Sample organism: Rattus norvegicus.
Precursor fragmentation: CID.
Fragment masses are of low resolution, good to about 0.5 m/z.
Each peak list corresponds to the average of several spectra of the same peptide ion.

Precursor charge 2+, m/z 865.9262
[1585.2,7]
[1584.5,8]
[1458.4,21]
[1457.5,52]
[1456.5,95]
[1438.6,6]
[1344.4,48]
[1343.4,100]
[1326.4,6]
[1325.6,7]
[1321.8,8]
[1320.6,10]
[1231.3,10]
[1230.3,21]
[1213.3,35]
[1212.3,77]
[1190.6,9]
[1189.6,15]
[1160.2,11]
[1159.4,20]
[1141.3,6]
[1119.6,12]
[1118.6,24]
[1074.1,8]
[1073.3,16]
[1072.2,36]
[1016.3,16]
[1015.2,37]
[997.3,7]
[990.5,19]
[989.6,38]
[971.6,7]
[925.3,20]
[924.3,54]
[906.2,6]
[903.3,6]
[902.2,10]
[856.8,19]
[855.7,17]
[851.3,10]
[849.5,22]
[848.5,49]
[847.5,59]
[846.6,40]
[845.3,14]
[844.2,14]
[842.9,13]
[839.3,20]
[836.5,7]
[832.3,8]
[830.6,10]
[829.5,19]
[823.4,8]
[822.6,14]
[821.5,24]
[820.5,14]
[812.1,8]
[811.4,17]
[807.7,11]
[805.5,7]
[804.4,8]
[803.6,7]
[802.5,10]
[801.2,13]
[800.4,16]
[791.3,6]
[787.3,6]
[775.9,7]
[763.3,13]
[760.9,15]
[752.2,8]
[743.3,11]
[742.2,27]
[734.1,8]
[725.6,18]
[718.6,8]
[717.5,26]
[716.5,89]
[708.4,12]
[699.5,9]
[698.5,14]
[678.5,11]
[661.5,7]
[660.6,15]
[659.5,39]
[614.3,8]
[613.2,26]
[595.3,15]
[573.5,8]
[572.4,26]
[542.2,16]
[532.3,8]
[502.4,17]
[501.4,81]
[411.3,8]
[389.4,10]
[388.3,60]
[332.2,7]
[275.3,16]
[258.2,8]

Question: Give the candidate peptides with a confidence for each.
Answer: Q[-17.0265]VAEMAEC[+57.0215]IGSALIQK, probability 0.99

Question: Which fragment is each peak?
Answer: {"258.2": "y2-NH3", "275.3": "y2", "388.3": "y3", "389.4": "y3+i", "411.3": "b4", "501.4": "y4", "502.4": "y4+i", "542.2": "b5", "572.4": "y5", "573.5": "y5+i", "595.3": "b6-H2O or y11(2+)", "613.2": "b6", "614.3": "b6+i", "659.5": "y6", "660.6": "y6+i", "716.5": "y7", "717.5": "y7+i", "725.6": "y13(2+)", "742.2": "b7", "743.3": "b7+i", "760.9": "y14(2+)", "811.4": "y8-H2O", "829.5": "y8", "830.6": "y8+i", "856.8": "precursor-H2O(2+)", "902.2": "b8", "903.3": "b8+i", "971.6": "y9-H2O", "989.6": "y9", "990.5": "y9+i", "997.3": "b9-H2O", "1015.2": "b9", "1016.3": "b9+i", "1072.2": "b10", "1073.3": "b10+i", "1118.6": "y10", "1119.6": "y10+i", "1141.3": "b11-H2O", "1159.4": "b11", "1189.6": "y11", "1190.6": "y11+i", "1230.3": "b12", "1231.3": "b12+i", "1320.6": "y12", "1325.6": "b13-H2O", "1343.4": "b13", "1344.4": "b13+i", "1438.6": "b14-H2O", "1456.5": "b14", "1457.5": "b14+i"}